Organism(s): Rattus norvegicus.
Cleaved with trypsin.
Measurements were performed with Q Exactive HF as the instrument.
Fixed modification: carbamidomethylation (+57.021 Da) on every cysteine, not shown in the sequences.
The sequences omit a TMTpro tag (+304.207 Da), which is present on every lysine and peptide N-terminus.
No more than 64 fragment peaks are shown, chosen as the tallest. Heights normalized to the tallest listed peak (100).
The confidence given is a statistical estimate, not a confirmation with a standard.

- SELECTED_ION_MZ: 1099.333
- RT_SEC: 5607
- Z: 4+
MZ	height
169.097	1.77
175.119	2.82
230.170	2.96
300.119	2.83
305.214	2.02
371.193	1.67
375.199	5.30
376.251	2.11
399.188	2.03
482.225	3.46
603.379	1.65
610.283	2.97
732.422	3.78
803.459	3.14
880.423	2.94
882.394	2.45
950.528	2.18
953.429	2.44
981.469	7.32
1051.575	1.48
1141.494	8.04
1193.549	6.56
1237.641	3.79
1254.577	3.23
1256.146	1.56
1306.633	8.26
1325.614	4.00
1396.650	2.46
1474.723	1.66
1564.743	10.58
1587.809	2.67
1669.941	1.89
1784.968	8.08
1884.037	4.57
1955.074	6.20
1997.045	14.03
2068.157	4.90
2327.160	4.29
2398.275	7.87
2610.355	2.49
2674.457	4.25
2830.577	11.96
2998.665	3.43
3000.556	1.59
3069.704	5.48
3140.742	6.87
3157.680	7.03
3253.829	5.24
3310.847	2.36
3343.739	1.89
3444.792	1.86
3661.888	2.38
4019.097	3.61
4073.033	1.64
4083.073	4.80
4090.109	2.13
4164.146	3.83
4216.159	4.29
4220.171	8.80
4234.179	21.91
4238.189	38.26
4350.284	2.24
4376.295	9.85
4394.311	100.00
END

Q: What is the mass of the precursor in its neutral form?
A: Subtract 1.00728 from the m/z and multiply the result by 4: 4393.303 Da.

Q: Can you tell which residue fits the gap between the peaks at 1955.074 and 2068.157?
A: Delta = 113.083; match: leucine or isoleucine (L/I) (residue mass 113.084).

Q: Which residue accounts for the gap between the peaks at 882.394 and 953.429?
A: The step is 71.035; alanine (A) has residue mass 71.037 and matches it.

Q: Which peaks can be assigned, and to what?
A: y1 +R at 175.119, y3 +AE at 375.199, y8 at 882.394, y9 +A at 953.429, y11 +GM at 1141.494, y12 +I at 1254.577, y13 +A at 1325.614, y14 +A at 1396.650, y16 +PA at 1564.743, y17 +K at 1997.045, y20 +TND at 2327.160, y22++ +AI at 1256.146, y23 +V at 2610.355, y25 +KD at 3157.680, y27 +AD at 3343.739, y28 +T at 3444.792, y33 at 4019.097, b1 +A at 376.251, b3 +NL at 603.379, b4 +E at 732.422, b5 +A at 803.459, b6 +F at 950.528, b7 +T at 1051.575, b9 +AD at 1237.641, b10 +K at 1669.941, b11 +D at 1784.968, b12 +V at 1884.037, b13 +A at 1955.074, b14 +I at 2068.157, b17 +TND at 2398.275, b18 +K at 2830.577, b20 +PA at 2998.665, b21 +A at 3069.704, b22 +A at 3140.742, b23 +I at 3253.829, b24 +G at 3310.847, b33 at 4220.171, p at 4394.311, int(PA) at 169.097, intact tag at 305.214

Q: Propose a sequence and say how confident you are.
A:
- ANLEAFTADKDVAITNDKPAAAIGMAGSFTDAER [99%]

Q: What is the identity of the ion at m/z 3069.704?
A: m/z 3069.704 corresponds to b21, i.e. the first 21 residues (ANLEAFTADKDVAITNDKPAA), charge 1+.

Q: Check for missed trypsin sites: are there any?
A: Yes; the enzyme missed 1, after K10.

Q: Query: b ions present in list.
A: b1, b3, b4, b5, b6, b7, b9, b10, b11, b12, b13, b14, b17, b18, b20, b21, b22, b23, b24 and b33.